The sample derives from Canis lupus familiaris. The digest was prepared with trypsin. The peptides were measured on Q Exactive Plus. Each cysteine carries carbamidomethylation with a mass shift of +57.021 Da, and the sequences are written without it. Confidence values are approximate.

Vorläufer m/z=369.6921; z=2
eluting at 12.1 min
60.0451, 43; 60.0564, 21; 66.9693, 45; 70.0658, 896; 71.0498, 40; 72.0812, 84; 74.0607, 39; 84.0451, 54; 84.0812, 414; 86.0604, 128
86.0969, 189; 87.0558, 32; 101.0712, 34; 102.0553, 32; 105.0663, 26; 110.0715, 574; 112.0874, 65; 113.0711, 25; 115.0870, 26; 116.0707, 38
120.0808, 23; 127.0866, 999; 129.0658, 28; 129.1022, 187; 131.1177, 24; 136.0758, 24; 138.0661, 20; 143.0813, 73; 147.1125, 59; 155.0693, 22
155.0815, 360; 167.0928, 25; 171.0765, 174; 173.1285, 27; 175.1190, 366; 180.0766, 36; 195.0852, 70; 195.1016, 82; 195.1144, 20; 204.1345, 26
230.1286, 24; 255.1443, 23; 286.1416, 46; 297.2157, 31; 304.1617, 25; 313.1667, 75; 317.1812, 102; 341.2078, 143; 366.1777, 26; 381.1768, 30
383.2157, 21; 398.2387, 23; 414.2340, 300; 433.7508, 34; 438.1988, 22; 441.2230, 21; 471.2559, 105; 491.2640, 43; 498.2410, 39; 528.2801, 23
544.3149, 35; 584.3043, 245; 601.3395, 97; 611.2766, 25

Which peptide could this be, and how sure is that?
  GPEGPPGK - 0.95

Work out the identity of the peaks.
m/z 147.1125: y1
m/z 204.1345: y2
m/z 398.2387: y4
m/z 584.3043: y6
m/z 155.0815: b2
m/z 438.1988: b5
m/z 129.1022: y1-H2O
m/z 127.0866: a2
m/z 381.1768: int PEGP
m/z 70.0658: immonium P
m/z 84.0451: immonium E-H2O
m/z 84.0812: immonium K-NH3
m/z 102.0553: immonium E

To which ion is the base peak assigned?
The peak at m/z 127.0866 is the ion a2, which here means the first 2 residues (GP), charge 1+, minus CO.

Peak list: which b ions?
b2 and b5.